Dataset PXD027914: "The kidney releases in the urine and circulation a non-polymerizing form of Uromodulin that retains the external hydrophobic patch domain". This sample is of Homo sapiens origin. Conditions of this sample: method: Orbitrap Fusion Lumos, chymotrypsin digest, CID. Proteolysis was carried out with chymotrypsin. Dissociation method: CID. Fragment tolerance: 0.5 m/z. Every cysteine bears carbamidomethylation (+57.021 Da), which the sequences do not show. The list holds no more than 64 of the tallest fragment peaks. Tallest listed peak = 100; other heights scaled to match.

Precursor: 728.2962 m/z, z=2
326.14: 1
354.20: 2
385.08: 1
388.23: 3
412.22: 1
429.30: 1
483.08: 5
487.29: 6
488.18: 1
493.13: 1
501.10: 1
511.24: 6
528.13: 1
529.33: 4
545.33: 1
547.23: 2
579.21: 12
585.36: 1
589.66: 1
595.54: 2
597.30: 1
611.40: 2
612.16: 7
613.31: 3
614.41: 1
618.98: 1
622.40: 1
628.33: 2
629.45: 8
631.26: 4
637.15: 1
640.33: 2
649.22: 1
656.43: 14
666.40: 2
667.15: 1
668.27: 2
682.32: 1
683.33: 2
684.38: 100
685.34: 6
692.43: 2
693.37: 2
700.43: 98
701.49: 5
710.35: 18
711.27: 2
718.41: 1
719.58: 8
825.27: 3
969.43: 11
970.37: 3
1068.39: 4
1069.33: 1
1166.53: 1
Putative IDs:
1. GCVAVGSSTCQASGD, probability 0.90
Elemental formula: C54H90N18O25S2
Calculated mass: 1454.5766 Da
Bond coverage: 3 of 14
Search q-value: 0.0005
Organism: Homo sapiens
Neutral mass: 1454.578 Da
Peptide ends: one end was not made by the enzyme
Peak assignments: 388.23 -> b4+ | 487.29 -> b5+ | 488.18 -> b5+ isotope | 631.26 -> b7+ | 700.43 -> b8-H2O+ | 701.49 -> b8-H2O+ isotope | 825.27 -> y8+ | 969.43 -> y10+ | 970.37 -> y10+ isotope | 1068.39 -> y11+ | 1069.33 -> y11+ isotope